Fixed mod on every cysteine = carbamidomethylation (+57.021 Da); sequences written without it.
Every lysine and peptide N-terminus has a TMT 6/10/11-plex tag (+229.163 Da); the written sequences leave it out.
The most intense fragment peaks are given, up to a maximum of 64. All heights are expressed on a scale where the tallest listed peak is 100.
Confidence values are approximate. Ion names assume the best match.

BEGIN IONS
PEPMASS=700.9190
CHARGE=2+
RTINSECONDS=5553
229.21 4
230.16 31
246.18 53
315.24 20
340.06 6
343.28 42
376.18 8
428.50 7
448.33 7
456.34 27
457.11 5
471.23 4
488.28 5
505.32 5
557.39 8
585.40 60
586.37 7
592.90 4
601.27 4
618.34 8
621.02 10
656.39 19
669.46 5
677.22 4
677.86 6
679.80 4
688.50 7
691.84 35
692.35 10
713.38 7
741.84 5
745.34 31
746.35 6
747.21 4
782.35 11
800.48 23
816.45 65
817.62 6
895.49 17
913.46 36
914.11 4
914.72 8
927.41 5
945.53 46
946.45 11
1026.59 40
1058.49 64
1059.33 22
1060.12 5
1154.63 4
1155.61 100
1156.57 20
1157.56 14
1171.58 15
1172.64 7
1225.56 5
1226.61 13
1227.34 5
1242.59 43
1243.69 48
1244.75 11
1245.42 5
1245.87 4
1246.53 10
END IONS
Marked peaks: 246.18 y2 +AR | 488.28 y4 +IE | 601.27 y5 +L | 688.50 y6 +S | 745.34 y7 +G | 816.45 y8 +A | 945.53 y9 +E | 1058.49 y10 +L | 343.28 b1 +L | 456.34 b2 +L | 585.40 b3 +E | 656.39 b4 +A | 713.38 b5 +G | 800.48 b6 +S | 913.46 b7 +L | 1026.59 b8 +I | 1155.61 b9 +E | 1226.61 b10 +A | 229.21 y2-NH3 | 471.23 y4-NH3 | 927.41 y9-H2O | 782.35 b6-H2O | 895.49 b7-H2O | 315.24 a1 | 557.39 a3 | 691.84 prec-H2O(2+) | 586.37 b3+i | 746.35 y7+i | 817.62 y8+i | 946.45 y9+i | 1059.33 y10+i | 1156.57 b9+i
Peptide: LLEAGSLIEAR (99%)
PTMs: only the fixed ones
Chemical formula: C59[13C]4H110N15[15N]O19
Calculated monoisotopic mass: 1399.8238 Da
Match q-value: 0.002
Observed mass: 1399.823 Da

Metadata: Source species: Paulinella chromatophora. Sample conditions: material: cells; channels: 10 differential centrifugation fractions plus whole cell lysate. Proteins were cut into peptides with trypsin. The fragmentation method was CID, and the measurements were made on Orbitrap Fusion Lumos. The fragment scans are low resolution (about ±0.5 m/z).